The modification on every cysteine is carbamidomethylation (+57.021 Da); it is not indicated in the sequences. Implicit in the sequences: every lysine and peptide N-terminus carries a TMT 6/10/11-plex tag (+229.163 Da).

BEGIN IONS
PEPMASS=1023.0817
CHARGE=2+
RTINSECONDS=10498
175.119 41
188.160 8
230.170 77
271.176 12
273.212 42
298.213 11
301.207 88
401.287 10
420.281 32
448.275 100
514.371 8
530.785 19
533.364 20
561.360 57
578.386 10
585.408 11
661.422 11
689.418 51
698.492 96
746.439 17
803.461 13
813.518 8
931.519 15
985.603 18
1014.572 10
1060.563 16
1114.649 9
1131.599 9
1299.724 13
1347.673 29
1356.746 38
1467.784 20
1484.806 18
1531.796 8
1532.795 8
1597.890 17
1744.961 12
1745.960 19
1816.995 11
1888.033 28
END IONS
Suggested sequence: AFLQGGQEATDIALLLR - confident
Theoretical neutral mass: 2044.1520 Da; Error: -1.5 ppm; Intensity explained: 93%; Order taken from the database: none
Annotation: 175.119 (y1 +R) | 401.287 (y3 +LL) | 514.371 (y4 +L) | 585.408 (y5 +A) | 698.492 (y6 +I) | 813.518 (y7 +D) | 985.603 (y9 +AT) | 1114.649 (y10 +E) | 1299.724 (y12 +GQ) | 1356.746 (y13 +G) | 1484.806 (y14 +Q) | 1597.890 (y15 +L) | 1744.961 (y16 +F) | 301.207 (b1 +A) | 448.275 (b2 +F) | 561.360 (b3 +L) | 689.418 (b4 +Q) | 746.439 (b5 +G) | 803.461 (b6 +G) | 931.519 (b7 +Q) | 1060.563 (b8 +E) | 1131.599 (b9 +A) | 1347.673 (b11 +TD) | 1531.796 (b13 +IA) | 271.176 (y2-NH3) | 1467.784 (y14-NH3) | 273.212 (a1) | 420.281 (a2) | 533.364 (a3) | 661.422 (a4) | 1014.572 (precursor-NH3++) | 298.213 (int IAL) | 230.170 (intact tag) | 1532.795 (b13 isotope) | 1745.960 (y16 isotope)

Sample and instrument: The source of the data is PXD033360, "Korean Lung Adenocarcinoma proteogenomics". Taxonomy: Homo sapiens. Experimental condition: material: lung tissue; clinical group: never-smoker lung adenocarcinoma without EGFR or ALK alteration; extract: tryptic peptides, high-pH reversed-phase fraction, global proteome; fraction: 12. Protease: trypsin. How were the spectra acquired? On Q Exactive, using HCD.